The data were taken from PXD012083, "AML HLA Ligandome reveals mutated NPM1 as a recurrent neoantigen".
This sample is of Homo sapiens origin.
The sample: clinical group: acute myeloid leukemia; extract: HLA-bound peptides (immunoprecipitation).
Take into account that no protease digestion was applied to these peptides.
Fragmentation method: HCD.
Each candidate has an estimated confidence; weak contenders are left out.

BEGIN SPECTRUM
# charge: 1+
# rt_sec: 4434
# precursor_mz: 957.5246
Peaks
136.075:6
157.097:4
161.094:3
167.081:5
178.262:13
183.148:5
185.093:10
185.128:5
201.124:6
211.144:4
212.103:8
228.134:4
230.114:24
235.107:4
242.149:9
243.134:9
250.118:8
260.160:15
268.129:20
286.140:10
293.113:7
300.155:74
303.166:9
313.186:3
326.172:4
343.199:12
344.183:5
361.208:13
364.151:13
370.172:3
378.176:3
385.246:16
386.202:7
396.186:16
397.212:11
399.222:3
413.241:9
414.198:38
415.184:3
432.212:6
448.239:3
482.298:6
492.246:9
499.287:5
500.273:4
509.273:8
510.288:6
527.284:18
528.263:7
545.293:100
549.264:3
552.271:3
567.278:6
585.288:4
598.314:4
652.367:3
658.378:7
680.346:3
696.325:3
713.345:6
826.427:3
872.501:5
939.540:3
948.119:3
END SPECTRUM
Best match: IADLPSTQL
Posterior probability: 99%
Alternatives: n/a
PTMs: none | Molecular formula: C42H72N10O15 | Monoisotopic mass: 956.5179 Da | Precursor error: -0.6 ppm | Share of listed intensity explained: 67% | Organism: Homo sapiens | Neutral mass: 956.517 Da
Marked peaks: 157.097 (int. PS-CO) | 167.081 (int. PS-H2O) | 183.148 (int. LP-CO) | 185.093 (int. PS) | 185.128 (b2+) | 211.144 (int. LP) | 212.103 (int. TQ-H2O) | 230.114 (int. TQ) | 242.149 (y2-H2O+) | 260.160 (y2+) | 268.129 (int. PST-H2O) | 286.140 (int. PST) | 300.155 (b3+) | 326.172 (int. DLP) | 343.199 (y3-H2O+) | 361.208 (y3+) | 385.246 (a4+) | 399.222 (int. LPST) | 413.241 (b4+) | 414.198 (int. PSTQ) | 448.239 (y4+) | 482.298 (a5+) | 510.288 (b5+) | 527.284 (y5-H2O+) | 528.263 (y5-NH3+) | 545.293 (y5+) | 658.378 (y6+) | 826.427 (b8+)